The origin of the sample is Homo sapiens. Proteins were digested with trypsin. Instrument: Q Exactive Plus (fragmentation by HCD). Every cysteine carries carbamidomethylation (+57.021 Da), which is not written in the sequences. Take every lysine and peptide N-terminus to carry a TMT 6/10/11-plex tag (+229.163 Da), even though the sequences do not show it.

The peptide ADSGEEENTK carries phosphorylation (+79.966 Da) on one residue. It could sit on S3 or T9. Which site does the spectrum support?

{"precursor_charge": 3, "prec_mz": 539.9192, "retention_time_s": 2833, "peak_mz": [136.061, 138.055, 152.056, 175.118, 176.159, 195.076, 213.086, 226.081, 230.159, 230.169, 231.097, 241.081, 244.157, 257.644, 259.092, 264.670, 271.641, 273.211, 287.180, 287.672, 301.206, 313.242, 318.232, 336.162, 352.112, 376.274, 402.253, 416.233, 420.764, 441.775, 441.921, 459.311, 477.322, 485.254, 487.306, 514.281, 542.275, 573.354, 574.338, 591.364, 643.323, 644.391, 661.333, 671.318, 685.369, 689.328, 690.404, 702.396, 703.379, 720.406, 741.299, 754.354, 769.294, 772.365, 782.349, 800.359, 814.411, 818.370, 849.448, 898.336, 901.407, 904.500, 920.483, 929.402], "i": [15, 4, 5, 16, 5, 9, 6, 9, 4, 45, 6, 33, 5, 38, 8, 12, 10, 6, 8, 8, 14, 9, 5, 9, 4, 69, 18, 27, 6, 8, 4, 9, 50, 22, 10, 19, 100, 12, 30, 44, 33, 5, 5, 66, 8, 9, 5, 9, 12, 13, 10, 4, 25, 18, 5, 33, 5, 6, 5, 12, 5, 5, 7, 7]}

Answer: S3 (ADS(+79.97)GEEENTK). Compatible with y2 at 477.322, y3 at 591.364 and b5 at 769.294: S3. Not compatible: T9.

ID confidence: 99%
Fragment annotation: y1 376.274, y2 477.322, y3 591.364, y4 720.406, y5 849.448, b1 301.206, b2 416.233, b5 769.294, b6 898.336, y2-H2O 459.311, y2-H2O^2+ 230.159, y3-H2O 573.354, y3-NH3 574.338, y3-H2O^2+ 287.180, y3-NH3^2+ 287.672, y4-H2O 702.396, y4-NH3 703.379, b3-H3PO4 485.254, b4-H3PO4 542.275, b5-H3PO4 671.318, b6-H3PO4 800.359, b7-H3PO4 929.402, a1 273.211, a5 741.299, internal EE-CO 231.097, internal EE-H2O 241.081, internal EE 259.092, cleaved tag 230.169